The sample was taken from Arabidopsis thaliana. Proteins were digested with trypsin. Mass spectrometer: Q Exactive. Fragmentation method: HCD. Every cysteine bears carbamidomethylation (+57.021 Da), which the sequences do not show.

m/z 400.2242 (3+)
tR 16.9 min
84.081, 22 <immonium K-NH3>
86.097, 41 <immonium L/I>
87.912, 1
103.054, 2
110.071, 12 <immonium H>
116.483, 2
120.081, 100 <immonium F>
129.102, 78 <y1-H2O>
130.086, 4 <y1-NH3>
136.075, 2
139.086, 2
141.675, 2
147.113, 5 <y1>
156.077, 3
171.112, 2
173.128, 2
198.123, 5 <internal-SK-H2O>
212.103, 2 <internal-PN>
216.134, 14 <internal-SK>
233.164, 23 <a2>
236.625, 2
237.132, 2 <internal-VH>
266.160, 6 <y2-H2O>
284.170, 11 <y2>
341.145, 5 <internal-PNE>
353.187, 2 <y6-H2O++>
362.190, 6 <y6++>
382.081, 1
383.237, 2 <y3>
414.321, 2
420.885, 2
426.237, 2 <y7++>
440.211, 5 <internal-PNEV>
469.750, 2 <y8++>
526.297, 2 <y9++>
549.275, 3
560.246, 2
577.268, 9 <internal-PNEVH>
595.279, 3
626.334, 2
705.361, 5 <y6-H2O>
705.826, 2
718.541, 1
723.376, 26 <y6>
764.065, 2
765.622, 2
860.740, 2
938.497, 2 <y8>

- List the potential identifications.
    FISKPNEVHK: high